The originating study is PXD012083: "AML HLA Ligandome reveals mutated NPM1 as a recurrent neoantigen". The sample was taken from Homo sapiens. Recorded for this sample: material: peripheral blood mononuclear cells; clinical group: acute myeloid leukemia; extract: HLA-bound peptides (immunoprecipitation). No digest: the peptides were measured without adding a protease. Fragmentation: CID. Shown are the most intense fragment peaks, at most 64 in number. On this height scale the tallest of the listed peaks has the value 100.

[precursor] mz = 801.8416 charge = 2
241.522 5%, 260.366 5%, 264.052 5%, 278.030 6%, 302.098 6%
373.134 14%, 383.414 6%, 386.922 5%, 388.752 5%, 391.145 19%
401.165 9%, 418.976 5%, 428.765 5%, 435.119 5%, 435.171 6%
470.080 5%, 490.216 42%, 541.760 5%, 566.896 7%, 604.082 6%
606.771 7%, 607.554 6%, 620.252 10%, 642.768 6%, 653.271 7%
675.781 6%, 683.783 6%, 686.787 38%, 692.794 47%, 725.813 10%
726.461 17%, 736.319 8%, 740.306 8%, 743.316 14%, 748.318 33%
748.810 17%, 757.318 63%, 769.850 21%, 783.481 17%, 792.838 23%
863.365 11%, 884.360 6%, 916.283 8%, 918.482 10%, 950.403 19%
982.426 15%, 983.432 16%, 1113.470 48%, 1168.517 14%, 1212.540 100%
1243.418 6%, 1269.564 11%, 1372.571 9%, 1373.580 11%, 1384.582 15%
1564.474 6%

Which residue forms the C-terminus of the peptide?
Alanine (A)

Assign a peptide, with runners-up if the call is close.
  MVGM[Oxidation]GQKDSYVGDEA	0.99

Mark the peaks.
391.145	y4
490.216	y5
653.271	y6
740.306	y7
983.432	y9
1168.517	y11
1372.571	y13
686.787	y13 2+
736.319	y14 2+
435.171	b4
620.252	b6
863.365	b8
950.403	b9
1113.470	b10
1212.540	b11
606.771	b11 2+
1269.564	b12
1384.582	b13
692.794	b13 2+
757.318	b14 2+
373.134	y4-H2O
683.783	b13-H2O 2+
748.318	b14-H2O 2+
748.810	b14-NH3 2+
792.838	precursor-H2O 2+
302.098	GDE internal
401.165	VGDE internal
1373.580	y13 M+1

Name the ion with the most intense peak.
m/z 1212.540: b11, the first 11 residues (MVGMGQKDSYV), charge 1+.